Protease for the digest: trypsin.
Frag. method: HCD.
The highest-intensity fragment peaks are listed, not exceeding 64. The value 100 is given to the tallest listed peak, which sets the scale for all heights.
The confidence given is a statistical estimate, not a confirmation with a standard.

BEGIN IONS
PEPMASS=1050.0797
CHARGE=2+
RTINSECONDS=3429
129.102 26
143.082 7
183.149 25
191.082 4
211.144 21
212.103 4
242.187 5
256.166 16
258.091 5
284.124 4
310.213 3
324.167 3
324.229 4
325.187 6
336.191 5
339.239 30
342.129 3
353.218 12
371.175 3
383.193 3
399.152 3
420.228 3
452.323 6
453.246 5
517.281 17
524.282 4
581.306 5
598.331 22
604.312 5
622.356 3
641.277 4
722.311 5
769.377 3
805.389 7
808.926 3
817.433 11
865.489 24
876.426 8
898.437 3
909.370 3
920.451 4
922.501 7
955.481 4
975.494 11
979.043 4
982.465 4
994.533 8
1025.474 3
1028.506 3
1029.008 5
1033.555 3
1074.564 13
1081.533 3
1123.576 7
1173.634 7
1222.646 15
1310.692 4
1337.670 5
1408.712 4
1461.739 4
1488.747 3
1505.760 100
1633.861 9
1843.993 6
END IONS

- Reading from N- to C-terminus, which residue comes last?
  Arginine, i.e. R.

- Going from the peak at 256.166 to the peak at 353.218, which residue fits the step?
  The interval measures 97.052 and matches proline (P), residue mass 97.053.

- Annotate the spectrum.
  143.082 b1, 183.149 internal LP-CO, 211.144 internal LP, 242.187 internal IK, 256.166 b2, 284.124 internal PAD, 324.229 internal LPI, 325.187 internal VPQ, 339.239 internal PIK, 353.218 b3, 383.193 internal PADV, 452.323 internal LPIK, 581.306 y5-NH3, 598.331 y5, 622.356 internal PIKPAD, 641.277 internal PADVEE, 808.926 y15-NH3(2+), 817.433 y15(2+), 865.489 y8, 922.501 y17(2+), 979.043 y18(2+), 994.533 y9, 1123.576 y10, 1222.646 y11, 1337.670 y12, 1408.712 y13, 1488.747 y14-NH3, 1505.760 y14, 1633.861 y15, 1843.993 y17

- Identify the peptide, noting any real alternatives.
  (+43.01)-VLPIKPADVEEPAVPQTPR
Estimated probability: 99%

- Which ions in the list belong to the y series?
  y5, y8, y9, y10, y11, y12, y13, y14, y15, y17 and y18.

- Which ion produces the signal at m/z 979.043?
  The annotation at m/z 979.043 is y18(2+), which stands for the last 18 residues (LPIKPADVEEPAVPQTPR), charge 2+.

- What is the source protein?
  RNA-binding protein 33 (RBM33, Q96EV2), residues 930 to 948.